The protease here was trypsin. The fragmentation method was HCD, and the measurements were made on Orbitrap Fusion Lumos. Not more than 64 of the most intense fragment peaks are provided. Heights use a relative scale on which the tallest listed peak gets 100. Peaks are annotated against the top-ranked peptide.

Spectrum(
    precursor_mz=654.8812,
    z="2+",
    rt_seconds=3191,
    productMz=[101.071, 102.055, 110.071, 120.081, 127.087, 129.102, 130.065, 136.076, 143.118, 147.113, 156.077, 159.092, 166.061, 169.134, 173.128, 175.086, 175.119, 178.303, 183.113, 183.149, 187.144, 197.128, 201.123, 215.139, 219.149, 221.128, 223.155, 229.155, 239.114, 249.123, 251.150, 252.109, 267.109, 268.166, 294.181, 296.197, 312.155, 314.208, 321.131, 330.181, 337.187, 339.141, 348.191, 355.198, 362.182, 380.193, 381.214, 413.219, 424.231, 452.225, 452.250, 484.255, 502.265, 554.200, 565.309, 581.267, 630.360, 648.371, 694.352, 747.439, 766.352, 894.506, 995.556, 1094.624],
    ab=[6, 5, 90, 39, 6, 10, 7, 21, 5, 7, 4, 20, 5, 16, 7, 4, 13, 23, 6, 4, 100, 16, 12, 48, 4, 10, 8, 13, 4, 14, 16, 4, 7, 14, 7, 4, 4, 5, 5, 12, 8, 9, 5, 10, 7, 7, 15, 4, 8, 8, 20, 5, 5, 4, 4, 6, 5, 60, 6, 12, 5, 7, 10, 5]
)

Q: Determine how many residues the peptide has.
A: 12 residues.

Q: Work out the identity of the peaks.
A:
147.113: y1 +K
294.181: y2 +F
381.214: y3 +S
452.250: y4 +A
648.371: y6 +PV
747.439: y7 +V
894.506: y8 +F
995.556: y9 +T
1094.624: y10 +V
215.139: b2 +TL
314.208: b3 +V
129.102: y1-H2O
630.360: y6-H2O
197.128: b2-H2O
296.197: b3-H2O
187.144: a2
173.128: int VT-CO
183.113: int VT-H2O
201.123: int VT
221.128: int TF-CO
249.123: int TF
268.166: int PVA
330.181: int VTF-H2O
348.191: int VTF
355.198: int PVAS
502.265: int PVASF
120.081: imm F

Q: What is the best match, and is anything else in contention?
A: TLVTFVPVASFK
How sure: 99%

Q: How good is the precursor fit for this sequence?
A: A theoretical m/z of 654.8817 puts the error at -0.8 ppm.

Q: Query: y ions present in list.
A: y1, y2, y3, y4, y6, y7, y8, y9 and y10.

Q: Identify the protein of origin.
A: Large ribosomal subunit protein eL31 (O3P69_004599, A0AAW0UCP5), residues 101 to 112.